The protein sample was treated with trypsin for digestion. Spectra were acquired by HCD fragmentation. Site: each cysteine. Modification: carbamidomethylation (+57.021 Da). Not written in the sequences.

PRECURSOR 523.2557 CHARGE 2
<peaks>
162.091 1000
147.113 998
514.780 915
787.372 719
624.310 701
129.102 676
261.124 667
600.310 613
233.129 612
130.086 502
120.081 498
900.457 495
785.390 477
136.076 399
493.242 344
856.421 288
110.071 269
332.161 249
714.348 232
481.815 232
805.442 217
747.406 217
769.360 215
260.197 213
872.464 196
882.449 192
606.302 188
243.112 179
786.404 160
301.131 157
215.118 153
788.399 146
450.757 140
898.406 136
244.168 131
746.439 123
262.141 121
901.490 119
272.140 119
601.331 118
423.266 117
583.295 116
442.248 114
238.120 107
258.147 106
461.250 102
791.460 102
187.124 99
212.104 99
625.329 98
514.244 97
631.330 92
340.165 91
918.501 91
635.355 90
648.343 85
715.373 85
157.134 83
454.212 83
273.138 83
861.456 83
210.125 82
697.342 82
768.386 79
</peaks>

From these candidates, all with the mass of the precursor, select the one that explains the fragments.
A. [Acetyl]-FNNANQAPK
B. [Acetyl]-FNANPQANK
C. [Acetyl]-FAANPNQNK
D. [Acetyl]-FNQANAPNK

Result: C, [Acetyl]-FAANPNQNK. Matched b and y ion counts: 3 for A, 2 for B, 7 for C and 2 for D.

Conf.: 0.99
Fragment assignments:
147.113,y1
600.310,y5
714.348,y6
785.390,y7
856.421,y8
261.124,b2
332.161,b3
129.102,y1-H2O
130.086,y1-NH3
243.112,b2-H2O
162.091,a1
233.129,a2
120.081,imm. F